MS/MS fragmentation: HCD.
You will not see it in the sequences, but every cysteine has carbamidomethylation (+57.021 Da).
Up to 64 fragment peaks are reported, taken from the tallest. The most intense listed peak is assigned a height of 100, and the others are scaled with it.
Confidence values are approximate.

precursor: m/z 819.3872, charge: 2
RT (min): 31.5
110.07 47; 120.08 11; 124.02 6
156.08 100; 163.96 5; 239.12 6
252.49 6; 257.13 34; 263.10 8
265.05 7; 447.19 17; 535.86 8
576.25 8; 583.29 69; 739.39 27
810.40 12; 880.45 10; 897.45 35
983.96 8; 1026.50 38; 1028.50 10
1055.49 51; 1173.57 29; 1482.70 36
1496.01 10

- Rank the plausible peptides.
  FDTTFESARPTQTH - 99%

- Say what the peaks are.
  - 110.07: imm(H)
- 120.08: imm(F)
- 156.08: y_1
- 239.12: y_2-18
- 257.13: y_2
- 263.10: b_2
- 447.19: b_4-18
- 583.29: y_5
- 739.39: y_6
- 897.45: y_8
- 1026.50: y_9
- 1055.49: b_9
- 1173.57: y_10
- 1482.70: b_13

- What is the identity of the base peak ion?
  That peak, m/z 156.08, is y_1: the last residue (H), charge 1+.